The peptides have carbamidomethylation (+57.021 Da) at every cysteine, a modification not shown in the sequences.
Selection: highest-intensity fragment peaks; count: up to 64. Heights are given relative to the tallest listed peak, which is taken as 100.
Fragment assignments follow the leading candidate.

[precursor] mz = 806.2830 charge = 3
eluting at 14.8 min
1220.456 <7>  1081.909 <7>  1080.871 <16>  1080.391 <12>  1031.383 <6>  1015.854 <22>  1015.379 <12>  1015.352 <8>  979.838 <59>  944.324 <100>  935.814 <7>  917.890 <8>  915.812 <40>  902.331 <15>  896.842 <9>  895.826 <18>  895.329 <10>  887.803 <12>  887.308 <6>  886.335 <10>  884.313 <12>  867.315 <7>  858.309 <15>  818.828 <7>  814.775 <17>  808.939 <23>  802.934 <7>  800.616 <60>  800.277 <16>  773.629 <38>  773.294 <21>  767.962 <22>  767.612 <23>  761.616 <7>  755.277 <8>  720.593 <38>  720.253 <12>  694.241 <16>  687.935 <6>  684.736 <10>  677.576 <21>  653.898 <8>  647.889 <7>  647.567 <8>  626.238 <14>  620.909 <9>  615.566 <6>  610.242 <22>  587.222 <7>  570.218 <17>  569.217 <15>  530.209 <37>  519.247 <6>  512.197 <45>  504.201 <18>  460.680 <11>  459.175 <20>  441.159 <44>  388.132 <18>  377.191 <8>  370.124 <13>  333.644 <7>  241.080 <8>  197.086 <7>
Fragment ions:
519.247	y5
377.191	y7++ +PH
460.680	y8++ +S(ph)
504.201	y9++ +S
610.242	y11++ +PD
887.308	y15++
915.812	y16++ +G
944.324	y17++ +G
979.838	y18++ +A
1015.352	y19++ +A
720.253	y20+++ +E
388.132	b3 +EEE
459.175	b4 +A
530.209	b5 +A
587.222	b6 +G
773.294	b8 +GE
902.331	b9 +E
1031.383	b10 +E
684.736	y12-H2O++
895.329	y17-H3PO4++
935.814	y17-NH3++
241.080	b2-H2O
370.124	b3-H2O
441.159	b4-H2O
512.197	b5-H2O
569.217	b6-H2O
626.238	b7-H2O
755.277	b8-H2O
884.313	b9-H2O
773.629	precursor-H3PO4+++
800.277	precursor-H2O+++
800.616	precursor-NH3+++
887.803	y15++ isotope
895.826	y17-H3PO4++ isotope
Hits:
1. EEEAAGGEEES(ph)PDSS(ph)PHGEASR 85%
2. EEEAAGGEEES(ph)PDS(ph)SPHGEASR 15%
These differ only in where the modification sits.
Chemical formula: C88H135N27O49P2
Bond coverage: 14 of 21
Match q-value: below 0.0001
Protein's organism: Homo sapiens

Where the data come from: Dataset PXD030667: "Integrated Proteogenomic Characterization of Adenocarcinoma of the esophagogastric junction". Sample origin: Homo sapiens. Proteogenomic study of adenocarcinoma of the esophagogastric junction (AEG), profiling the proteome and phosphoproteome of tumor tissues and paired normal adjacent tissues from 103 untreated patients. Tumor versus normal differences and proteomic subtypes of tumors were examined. Proteins were digested with trypsin. MS used: autoflex.